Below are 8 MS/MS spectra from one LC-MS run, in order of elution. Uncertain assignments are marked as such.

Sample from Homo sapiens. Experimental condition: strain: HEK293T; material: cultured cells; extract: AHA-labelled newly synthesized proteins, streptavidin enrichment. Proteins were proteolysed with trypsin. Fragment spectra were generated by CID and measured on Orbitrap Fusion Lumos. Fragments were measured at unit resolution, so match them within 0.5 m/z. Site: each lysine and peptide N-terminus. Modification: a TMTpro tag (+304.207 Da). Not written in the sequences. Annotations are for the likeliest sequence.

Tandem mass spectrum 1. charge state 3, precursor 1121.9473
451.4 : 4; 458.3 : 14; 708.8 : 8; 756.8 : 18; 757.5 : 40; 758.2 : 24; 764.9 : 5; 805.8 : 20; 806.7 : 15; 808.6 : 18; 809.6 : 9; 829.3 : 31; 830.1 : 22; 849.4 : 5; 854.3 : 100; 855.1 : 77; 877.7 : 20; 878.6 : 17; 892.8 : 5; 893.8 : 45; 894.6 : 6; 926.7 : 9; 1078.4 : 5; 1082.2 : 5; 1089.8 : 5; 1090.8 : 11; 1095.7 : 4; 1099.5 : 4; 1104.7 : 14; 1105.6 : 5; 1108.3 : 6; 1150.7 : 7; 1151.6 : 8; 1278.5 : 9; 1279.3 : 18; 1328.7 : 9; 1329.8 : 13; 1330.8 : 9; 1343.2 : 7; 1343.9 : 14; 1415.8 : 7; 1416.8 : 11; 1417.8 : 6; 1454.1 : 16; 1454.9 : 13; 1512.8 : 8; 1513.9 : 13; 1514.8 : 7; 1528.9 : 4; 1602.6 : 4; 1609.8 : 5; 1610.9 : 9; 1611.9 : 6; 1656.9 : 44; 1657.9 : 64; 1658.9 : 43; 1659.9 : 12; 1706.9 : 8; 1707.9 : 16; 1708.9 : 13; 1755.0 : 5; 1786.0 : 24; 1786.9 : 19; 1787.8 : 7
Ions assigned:
  451.4 y1 +K
  1150.7 y7
  1415.8 y10 +PPA
  1512.8 y11 +P
  756.8 y11++
  1609.8 y12 +P
  805.8 y12++
  1706.9 y13 +P
  854.3 y13++
  1104.7 y18++
  808.6 b2 +AK
  1528.9 b10
  764.9 b10++
  1657.9 b11 +E
  829.3 b11++
  1755.0 b12 +P
  926.7 b13++ +P
  1095.7 y18-H2O++
  877.7 a3 or b12++
  809.6 b2 isotope
  1658.9 b11 isotope
Potential peptides:
1. AKPPPGGGEQ(deam)EPPPPPAPQDVEMK [0.35]
2. AKPPPGGGEQEPPPPPAPQDVEMK via the M+1 peak [0.25]
3. AKPPPGGGEQEPPPPPAPQ(deam)DVEMK [0.10]
4. other [0.30]
Precursor neutral mass: 3362.820 Da

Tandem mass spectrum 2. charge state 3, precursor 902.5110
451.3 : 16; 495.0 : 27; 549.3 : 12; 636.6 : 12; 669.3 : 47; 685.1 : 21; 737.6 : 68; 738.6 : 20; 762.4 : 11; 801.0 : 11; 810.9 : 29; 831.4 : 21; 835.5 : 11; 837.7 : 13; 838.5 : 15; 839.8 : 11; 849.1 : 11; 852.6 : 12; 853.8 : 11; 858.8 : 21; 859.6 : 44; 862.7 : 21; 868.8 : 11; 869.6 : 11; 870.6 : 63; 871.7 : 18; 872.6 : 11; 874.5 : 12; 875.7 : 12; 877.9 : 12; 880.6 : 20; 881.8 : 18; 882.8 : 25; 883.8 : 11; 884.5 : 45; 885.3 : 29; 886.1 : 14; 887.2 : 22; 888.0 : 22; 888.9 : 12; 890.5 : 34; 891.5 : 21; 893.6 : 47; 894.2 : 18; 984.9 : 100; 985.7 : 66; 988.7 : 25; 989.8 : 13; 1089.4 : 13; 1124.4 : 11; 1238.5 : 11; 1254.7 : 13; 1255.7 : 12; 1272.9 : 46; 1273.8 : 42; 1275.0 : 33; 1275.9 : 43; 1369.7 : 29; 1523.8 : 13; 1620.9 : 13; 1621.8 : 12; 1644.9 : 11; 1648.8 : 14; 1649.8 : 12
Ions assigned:
  852.6 y7
  1272.9 y11
  1369.7 y12 +P
  1523.8 y14 +PG
  762.4 y14++
  1620.9 y15 +P
  810.9 y15++
  859.6 y16++ +P
  984.9 y19++ +PPG
  737.6 b1 +K
  988.7 b4 +PPG
  495.0 b4++
  669.3 b8++
  835.5 y7-NH3
  738.6 b1 isotope
  989.8 b4 isotope
  1273.8 y11 isotope
  1621.8 y15 isotope
Potential peptides:
1. KPPGPPPGPPPPQ(deam)VVQMYGR [0.55]
2. KPPGPPPGPPPPQVVQ(deam)MYGR [0.25]
3. other [0.20]
Localization is not certain.
Precursor neutral mass: 2704.511 Da

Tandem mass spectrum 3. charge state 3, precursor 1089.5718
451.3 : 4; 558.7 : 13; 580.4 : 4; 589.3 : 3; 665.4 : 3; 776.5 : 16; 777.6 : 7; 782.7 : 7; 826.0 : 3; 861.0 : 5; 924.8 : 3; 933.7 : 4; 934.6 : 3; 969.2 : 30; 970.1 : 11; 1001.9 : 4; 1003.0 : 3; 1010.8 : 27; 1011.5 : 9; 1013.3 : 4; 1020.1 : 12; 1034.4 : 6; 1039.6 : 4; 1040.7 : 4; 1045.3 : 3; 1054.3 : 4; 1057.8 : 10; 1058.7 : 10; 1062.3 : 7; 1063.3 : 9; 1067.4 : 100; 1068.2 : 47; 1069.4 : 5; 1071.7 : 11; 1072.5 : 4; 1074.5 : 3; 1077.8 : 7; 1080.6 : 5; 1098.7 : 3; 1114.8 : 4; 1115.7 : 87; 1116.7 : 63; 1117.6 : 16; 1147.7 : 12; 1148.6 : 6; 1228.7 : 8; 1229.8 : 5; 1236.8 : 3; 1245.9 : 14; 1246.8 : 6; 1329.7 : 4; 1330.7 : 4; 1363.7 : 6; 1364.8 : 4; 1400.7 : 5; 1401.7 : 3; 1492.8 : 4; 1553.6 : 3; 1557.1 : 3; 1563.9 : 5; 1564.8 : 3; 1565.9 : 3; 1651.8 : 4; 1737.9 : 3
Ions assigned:
  451.3 y1 +K
  580.4 y2 +E
  776.5 y4 +PV
  1115.7 y7 +PNQ
  558.7 y7++
  1228.7 y8 +L
  1329.7 y9 +T
  665.4 y9++
  1400.7 y10 +A
  589.3 b3 +GQV
  1034.4 b7
  1147.7 b8 +L
  1363.7 b10 +SE
  1492.8 b11 +E
  1563.9 b12 +A
  782.7 b12++
  826.0 b13++ +S
  1737.9 b14 +S
  969.2 b16++ +QA
  1245.9 b21++
  1010.8 b17-H2O++
  1067.4 b18-H2O++
  1236.8 b21-H2O++
  777.6 y4 isotope
  1148.6 b8 isotope
  1229.8 y8 isotope
  1364.8 b10 isotope
  1401.7 y10 isotope
  1564.8 b12 isotope
Potential peptides:
1. GQVSQETLSEEASSQATLPNQPVEK via the M+1 peak [0.70]
2. GQVSQETLSEEASSQ(deam)ATLPNQPVEK [0.10]
3. other [0.20]
A deamidated peptide is hard to tell from a heavier isotope of the unmodified one.
Precursor neutral mass: 3265.694 Da (M+1 peak)

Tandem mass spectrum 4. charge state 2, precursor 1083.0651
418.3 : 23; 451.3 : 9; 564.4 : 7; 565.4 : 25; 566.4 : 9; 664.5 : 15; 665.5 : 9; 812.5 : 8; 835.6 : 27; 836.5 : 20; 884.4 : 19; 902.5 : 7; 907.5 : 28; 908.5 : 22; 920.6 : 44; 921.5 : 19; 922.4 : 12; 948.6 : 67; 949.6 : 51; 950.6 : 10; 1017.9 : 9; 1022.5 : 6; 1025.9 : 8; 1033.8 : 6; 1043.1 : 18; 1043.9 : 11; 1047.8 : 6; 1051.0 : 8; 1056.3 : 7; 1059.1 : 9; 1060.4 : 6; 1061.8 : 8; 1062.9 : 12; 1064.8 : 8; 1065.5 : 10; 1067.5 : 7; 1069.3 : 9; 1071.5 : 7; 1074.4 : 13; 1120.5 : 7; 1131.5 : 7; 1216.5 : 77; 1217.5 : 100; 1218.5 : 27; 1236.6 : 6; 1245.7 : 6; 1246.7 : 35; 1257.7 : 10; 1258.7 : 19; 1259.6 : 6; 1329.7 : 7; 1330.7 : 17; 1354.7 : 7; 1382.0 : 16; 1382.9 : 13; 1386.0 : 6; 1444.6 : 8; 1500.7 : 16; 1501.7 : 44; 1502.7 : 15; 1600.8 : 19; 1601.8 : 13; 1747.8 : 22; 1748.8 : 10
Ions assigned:
  564.4 y4
  907.5 y7 +ITE
  1022.5 y8 +D
  1216.5 y10 +PP
  1329.7 y11 +L
  1444.6 y12 +N(deam)
  1501.7 y13 +G
  1600.8 y14 +V
  1747.8 y15 +F
  418.3 b1 +L
  565.4 b2 +F
  664.5 b3 +V
  836.5 b5 +GN(deam)
  1258.7 b9
  1354.7 b10-NH3
  1074.4 precursor-H2O++
  566.4 b2 isotope
  1259.6 b9 isotope
  1502.7 y13 isotope
  1601.8 y14 isotope
  1748.8 y15 isotope
Potential peptides:
1. LFVGN(deam)LPPDITEEEMR [0.70]
2. other [0.30]
Precursor neutral mass: 2164.116 Da

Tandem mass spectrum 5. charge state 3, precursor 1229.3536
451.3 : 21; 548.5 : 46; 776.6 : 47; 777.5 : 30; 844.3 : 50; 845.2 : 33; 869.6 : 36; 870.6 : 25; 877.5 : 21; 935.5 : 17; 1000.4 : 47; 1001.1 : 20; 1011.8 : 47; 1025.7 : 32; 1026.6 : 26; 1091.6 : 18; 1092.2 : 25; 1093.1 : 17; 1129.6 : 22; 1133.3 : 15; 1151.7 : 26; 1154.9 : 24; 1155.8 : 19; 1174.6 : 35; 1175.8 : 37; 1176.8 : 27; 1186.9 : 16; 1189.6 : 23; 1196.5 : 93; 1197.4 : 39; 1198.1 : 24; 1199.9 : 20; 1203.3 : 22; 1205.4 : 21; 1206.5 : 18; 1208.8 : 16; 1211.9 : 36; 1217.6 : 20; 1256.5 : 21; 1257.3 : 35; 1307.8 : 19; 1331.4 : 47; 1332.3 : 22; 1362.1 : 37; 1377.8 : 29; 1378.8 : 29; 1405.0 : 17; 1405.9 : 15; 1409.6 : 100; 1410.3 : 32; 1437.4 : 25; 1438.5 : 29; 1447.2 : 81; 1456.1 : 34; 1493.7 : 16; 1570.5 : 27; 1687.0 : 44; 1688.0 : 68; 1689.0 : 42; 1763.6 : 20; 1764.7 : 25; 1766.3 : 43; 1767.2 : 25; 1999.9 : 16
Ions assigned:
  451.3 y1 +K
  548.5 y2 +P
  776.6 y4 +PM
  877.5 y5 +T
  1174.6 y8 +PLS
  1000.4 y16++
  1154.9 y19++ +PLV
  1307.8 b9
  1378.8 b10 +A
  1688.0 b13 +PLV
  1092.2 b18++
  1199.9 b20++ +QS
  1362.1 b23++ +NPL
  1456.1 b25++ +ST
  1025.7 b17-H2O++
  777.5 y4 isotope
  1689.0 b13 isotope
Potential peptides:
1. R(cit)PQQPNPPSAPLVPGLLDQSNPLSTPMPK [0.80]
2. other [0.20]
Precursor neutral mass: 3685.039 Da

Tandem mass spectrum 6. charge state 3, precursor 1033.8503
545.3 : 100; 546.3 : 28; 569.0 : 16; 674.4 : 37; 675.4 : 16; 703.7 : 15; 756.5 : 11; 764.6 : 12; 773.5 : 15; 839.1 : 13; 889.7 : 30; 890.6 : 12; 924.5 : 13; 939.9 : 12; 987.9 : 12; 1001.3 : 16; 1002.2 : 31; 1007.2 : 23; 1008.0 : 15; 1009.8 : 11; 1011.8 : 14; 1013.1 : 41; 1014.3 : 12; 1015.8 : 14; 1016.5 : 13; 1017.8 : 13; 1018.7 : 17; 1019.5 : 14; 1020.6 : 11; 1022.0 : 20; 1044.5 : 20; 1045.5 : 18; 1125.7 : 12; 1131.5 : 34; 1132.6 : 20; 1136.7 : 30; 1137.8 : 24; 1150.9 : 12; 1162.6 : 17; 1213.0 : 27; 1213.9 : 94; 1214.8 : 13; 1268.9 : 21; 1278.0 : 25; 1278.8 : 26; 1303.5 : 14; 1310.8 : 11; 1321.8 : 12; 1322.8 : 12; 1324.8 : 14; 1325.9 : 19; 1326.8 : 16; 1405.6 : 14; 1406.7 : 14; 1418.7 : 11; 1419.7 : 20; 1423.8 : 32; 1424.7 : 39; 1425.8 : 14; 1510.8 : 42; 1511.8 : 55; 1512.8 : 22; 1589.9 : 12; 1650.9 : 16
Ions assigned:
  545.3 y5
  674.4 y6 +E
  773.5 y7 +V
  1162.6 y11
  924.5 b5
  1136.7 b7 +LV
  1310.8 b9 +SS
  1423.8 b10 +L
  1510.8 b11 +S
  1278.0 b21++
  1324.8 y25-H2O++
  1589.9 b12-H2O
  1268.9 b21-H2O++
  546.3 y5 isotope
  675.4 y6 isotope
  1137.8 b7 isotope
Potential peptides:
1. QNYVDLVSSLSPSLESSSQVEPGTDR via the M+1 peak [0.40]
2. QNYVDLVSSLSPSLESSSQ(deam)VEPGTDR [0.15]
3. other [0.45]
Precursor neutral mass: 3098.529 Da (M+1 peak)

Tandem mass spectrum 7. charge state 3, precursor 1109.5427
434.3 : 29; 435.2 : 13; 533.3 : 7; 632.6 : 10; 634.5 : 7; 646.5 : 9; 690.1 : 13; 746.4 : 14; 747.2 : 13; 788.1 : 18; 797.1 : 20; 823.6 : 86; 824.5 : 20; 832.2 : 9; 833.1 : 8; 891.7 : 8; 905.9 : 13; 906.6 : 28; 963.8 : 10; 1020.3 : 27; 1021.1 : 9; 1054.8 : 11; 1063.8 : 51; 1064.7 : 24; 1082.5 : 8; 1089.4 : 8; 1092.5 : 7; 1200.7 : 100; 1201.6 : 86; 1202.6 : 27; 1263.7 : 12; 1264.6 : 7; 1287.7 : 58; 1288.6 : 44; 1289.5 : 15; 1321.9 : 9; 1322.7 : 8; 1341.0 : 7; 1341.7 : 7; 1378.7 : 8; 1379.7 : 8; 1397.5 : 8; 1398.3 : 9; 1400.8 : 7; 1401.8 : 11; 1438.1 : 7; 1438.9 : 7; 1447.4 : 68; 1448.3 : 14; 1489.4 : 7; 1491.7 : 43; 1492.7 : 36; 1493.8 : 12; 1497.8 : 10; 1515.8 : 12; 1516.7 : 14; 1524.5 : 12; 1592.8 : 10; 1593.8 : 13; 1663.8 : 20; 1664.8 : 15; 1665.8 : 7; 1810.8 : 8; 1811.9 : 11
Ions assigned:
  434.3 y4
  533.3 y5 +V
  646.5 y6 +L
  1201.6 y11
  1288.6 y12 +S
  1401.8 y13 +L
  1516.7 y14 +D
  634.5 b3 +SLE
  891.7 b5 +QE
  1263.7 b8 +DQE
  1378.7 b9 +D
  1491.7 b10 +I
  746.4 b10++
  1592.8 b11 +T
  797.1 b11++
  1810.8 b13 +AF
  905.9 b13++
  963.8 b14++ +D
  1020.3 b15++ +L
  1063.8 b16++ +S
  1341.0 b21++
  1397.5 b22++ +L
  1447.4 b23++ +V
  1497.8 b24++ +T
  1054.8 b16-H2O++
  1438.1 b23-H2O++
  1524.5 b25-H2O++
  823.6 y15-H2O++ or b12-H2O++
  1663.8 b12 or y15
  1202.6 y11 isotope
  1264.6 b8 isotope
  1289.5 y12 isotope
  1379.7 b9 isotope
  1492.7 b10 isotope
  1811.9 b13 isotope
Potential peptides:
1. SLEQEDQEDITAFDLSPDN(deam)EVLVTASR [0.50]
2. SLEQEDQ(deam)EDITAFDLSPDNEVLVTASR [0.25]
3. SLEQ(deam)EDQEDITAFDLSPDNEVLVTASR [0.10]
4. other [0.15]
Localization is not certain.
Precursor neutral mass: 3325.606 Da

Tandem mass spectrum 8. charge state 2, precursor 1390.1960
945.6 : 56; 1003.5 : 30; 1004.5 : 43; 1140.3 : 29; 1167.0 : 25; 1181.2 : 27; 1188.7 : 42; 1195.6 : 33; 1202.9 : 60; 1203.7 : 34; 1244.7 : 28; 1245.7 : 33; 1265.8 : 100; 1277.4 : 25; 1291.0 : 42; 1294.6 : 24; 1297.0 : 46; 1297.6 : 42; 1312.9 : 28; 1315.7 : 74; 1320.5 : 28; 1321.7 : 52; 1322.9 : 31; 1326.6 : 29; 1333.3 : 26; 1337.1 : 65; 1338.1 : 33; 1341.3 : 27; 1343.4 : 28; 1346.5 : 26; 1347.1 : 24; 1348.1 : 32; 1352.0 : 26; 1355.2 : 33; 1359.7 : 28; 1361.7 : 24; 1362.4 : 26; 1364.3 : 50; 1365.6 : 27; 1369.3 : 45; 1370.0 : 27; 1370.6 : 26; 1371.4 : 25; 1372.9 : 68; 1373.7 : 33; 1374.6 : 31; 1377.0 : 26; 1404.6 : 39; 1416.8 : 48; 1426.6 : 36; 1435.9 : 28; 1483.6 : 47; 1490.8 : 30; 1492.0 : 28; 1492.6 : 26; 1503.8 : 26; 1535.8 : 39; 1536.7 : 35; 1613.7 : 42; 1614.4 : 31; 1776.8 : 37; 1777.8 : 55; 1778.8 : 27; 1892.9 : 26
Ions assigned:
  1404.6 y11
  1535.8 y12 +M
  1776.8 y14 +QL
  1003.5 b6
  1244.7 b8 +QL
  1490.8 b10 +MN(deam)
  1536.7 y12 isotope
Potential peptides:
1. INNEIDQLMN(deam)QMQQIETQQR [0.15]
2. INNEIDQLMNQMQQ(deam)IETQQR [0.05]
3. INNEIDQLMNQMQQIETQ(deam)QR [0.05]
4. INNEIDQLMNQMQ(deam)QIETQQR [0.05]
5. other [0.70]
Localization is not certain.
Precursor neutral mass: 2778.377 Da